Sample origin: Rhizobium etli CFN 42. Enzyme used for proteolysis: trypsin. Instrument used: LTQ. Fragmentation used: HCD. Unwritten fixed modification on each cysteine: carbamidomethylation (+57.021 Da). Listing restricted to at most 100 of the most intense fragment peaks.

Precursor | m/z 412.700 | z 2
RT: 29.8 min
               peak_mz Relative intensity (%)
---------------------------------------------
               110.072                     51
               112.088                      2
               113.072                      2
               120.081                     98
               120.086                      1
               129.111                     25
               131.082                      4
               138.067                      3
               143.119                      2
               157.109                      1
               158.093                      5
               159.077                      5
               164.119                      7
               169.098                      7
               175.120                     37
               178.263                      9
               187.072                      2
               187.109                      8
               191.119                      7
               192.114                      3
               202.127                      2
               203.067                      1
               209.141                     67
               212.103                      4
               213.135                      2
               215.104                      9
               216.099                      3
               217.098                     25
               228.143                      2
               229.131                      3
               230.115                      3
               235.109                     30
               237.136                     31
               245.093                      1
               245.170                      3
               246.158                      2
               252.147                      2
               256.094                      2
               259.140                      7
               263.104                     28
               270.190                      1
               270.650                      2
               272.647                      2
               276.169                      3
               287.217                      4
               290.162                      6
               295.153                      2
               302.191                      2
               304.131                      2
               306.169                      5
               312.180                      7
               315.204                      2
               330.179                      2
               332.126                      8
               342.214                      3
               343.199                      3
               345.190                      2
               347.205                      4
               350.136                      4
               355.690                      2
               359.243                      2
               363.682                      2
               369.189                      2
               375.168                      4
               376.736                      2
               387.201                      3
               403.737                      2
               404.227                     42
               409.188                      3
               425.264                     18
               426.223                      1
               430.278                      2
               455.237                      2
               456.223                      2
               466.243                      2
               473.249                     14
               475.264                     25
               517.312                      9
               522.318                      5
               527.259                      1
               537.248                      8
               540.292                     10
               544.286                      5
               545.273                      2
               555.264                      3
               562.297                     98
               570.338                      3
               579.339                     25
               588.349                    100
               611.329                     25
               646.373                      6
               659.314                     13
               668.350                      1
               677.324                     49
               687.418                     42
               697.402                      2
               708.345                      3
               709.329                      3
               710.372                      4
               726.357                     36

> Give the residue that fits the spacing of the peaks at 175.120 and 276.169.
Peak-to-peak difference 101.049; matches threonine (T), residue mass 101.048.

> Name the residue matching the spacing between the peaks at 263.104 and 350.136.
Taking the difference yields 87.032, in agreement with serine (S), residue mass 87.032.

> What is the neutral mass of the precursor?
823.385 Da, where the mass equals 2 times (m/z − 1.00728).

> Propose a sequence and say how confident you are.
FDSAGATR
Assignment confidence: 0.99

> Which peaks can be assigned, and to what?
m/z 175.12: y1
m/z 276.17: y2
m/z 347.21: y3
m/z 404.23: y4
m/z 475.26: y5
m/z 562.30: y6
m/z 677.32: y7
m/z 263.10: b2
m/z 350.14: b3
m/z 157.11: y1-H2O
m/z 158.09: y1-NH3
m/z 259.14: y2-NH3
m/z 330.18: y3-NH3
m/z 387.20: y4-NH3
m/z 229.13: y5-H2O++
m/z 544.29: y6-H2O
m/z 545.27: y6-NH3
m/z 272.65: y6-H2O++
m/z 659.31: y7-H2O
m/z 245.09: b2-H2O
m/z 332.13: b3-H2O
m/z 235.11: a2
m/z 131.08: SA-CO internal
m/z 159.08: SA internal
m/z 203.07: DS internal
m/z 212.10: GAT-H2O internal
m/z 216.10: SAG internal
m/z 230.12: GAT internal
m/z 112.09: immonium R-NH3
m/z 120.08: immonium F
Probable co-eluting peptide: HVASALAR, charge 2, m/z 412.74; its peaks: b2 237.14, y2 246.16, y3 359.24, y4 430.28, b5 466.24, y5 517.31, y6 588.35, y7 687.42